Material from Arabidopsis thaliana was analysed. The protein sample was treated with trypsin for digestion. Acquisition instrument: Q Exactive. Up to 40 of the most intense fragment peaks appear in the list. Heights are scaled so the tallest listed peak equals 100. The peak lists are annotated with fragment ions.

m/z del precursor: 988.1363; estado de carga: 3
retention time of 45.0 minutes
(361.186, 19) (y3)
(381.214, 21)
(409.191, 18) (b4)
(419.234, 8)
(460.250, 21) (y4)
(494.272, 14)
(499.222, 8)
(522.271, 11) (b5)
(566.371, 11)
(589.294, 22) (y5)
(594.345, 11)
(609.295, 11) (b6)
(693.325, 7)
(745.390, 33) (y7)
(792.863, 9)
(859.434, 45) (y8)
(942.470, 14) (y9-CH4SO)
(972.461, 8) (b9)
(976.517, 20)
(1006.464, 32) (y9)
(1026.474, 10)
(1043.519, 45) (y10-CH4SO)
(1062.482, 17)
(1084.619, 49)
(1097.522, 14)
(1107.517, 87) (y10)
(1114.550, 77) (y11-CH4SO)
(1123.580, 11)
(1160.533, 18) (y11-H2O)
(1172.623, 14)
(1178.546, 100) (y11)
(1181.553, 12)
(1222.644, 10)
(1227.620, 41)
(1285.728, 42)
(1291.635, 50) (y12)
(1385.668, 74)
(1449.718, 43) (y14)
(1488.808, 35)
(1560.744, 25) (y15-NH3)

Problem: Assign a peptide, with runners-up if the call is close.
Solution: GFGFISFESAENVQSALATM[+15.9949]NGVEVEGR
Posterior probability: 99%

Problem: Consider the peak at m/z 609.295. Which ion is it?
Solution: Identity of m/z 609.295: b6 - the first 6 residues (GFGFIS), charge 1+.

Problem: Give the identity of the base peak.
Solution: m/z 1178.546: y11, the last 11 residues (ATMNGVEVEGR), charge 1+.

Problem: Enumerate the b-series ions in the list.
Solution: b4, b5, b6 and b9.

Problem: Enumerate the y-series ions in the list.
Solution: y3, y4, y5, y7, y8, y9, y10, y11, y12 and y14.